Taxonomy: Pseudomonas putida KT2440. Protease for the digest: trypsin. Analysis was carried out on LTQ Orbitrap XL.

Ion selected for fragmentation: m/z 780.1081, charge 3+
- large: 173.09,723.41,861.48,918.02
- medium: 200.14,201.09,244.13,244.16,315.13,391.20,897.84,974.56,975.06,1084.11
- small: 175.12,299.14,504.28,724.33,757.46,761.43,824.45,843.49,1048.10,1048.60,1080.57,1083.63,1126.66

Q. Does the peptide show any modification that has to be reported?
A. No reportable modification.

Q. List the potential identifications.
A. TAAFLISIISQLQQTPPPKER
Estimated probability: 99%

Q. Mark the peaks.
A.
173.09  b(2)
175.12  y(1)
244.13  b(3)
391.20  b(4)
504.28  b(5)
723.41  y(6)
761.43  y(13) 2+
824.45  y(7)
861.48  y(15) 2+
918.02  y(16) 2+
974.56  y(17) 2+
975.06  y(17) 2+ M+1
1048.10  y(18) 2+
1048.60  y(18) 2+ M+1
1080.57  y(9)
1083.63  y(19) 2+

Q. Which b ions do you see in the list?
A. b2, b3, b4 and b5.